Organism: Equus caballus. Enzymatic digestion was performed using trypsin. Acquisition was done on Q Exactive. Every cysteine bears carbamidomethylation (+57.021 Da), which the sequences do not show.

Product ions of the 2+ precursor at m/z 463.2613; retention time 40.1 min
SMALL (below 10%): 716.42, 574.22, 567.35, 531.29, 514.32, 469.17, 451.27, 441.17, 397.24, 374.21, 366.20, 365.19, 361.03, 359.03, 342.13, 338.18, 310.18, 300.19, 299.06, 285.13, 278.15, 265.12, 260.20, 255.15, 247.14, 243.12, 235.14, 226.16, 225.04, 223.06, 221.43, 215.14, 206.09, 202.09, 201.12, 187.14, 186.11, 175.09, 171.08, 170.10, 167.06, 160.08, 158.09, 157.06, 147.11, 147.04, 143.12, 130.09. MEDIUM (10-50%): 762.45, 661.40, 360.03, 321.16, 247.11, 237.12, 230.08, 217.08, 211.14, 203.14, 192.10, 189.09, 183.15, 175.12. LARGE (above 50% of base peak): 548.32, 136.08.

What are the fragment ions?
y1 +R 175.12, y2 +Y 338.18, y3 +L 451.27, y4 +P 548.32, y5 +L 661.40, y6 +T 762.45, b2 +YT 265.12, y1-NH3 158.09, y2-NH3 321.16, y4-NH3 531.29, b2-H2O 247.11, a2 237.12, internal LP-CO 183.15, internal TL-CO 187.14, internal LP 211.14, internal TL 215.14, internal PLY 374.21, Imm-Y 136.08

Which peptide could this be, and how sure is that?
YTLPLYR 99%

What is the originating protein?
Aminopeptidase B (RNPEP, F6Y2D5), residues 650 to 656.